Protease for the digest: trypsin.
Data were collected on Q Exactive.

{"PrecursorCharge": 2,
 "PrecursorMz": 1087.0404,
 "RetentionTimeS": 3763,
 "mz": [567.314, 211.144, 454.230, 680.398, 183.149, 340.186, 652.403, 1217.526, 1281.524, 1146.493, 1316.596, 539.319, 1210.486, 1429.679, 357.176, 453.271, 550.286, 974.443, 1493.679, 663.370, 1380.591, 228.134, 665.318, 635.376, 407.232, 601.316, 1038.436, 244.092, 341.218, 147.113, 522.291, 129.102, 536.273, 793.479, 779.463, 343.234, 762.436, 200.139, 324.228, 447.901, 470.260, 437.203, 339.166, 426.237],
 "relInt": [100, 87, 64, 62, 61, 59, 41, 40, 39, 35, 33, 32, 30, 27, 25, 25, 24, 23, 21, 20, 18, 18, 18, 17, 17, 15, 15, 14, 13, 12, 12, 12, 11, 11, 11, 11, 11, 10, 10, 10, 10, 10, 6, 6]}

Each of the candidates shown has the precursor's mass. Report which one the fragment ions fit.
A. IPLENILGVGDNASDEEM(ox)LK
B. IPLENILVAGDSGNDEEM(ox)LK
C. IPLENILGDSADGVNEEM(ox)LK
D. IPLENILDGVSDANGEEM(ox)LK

B = IPLENILVAGDSGNDEEM(ox)LK. Compare the matched b and y ions: 12 for A, 15 for B, 12 for C and 12 for D.

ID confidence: 99%
Identified fragments: 147.11 y1; 407.23 y3; 536.27 y4; 665.32 y5; 1038.44 y9; 1210.49 y11; 1281.52 y12; 1380.59 y13; 1493.68 y14; 211.14 b2; 324.23 b3; 453.27 b4; 567.31 b5; 680.40 b6; 793.48 b7; 129.10 y1-H2O; 343.23 y3-CH4SO; 601.32 y5-CH4SO; 974.44 y9-CH4SO; 1146.49 y11-CH4SO; 1217.53 y12-CH4SO; 1316.60 y13-CH4SO; 1429.68 y14-CH4SO; 550.29 b5-NH3; 663.37 b6-NH3; 183.15 a2; 539.32 a5; 652.40 a6; 200.14 NI-CO internal; 228.13 NI internal; 244.09 EN internal; 339.17 LEN-H2O internal; 340.19 PLE internal; 341.22 NIL internal; 357.18 LEN internal; 454.23 PLEN internal; 470.26 LENI internal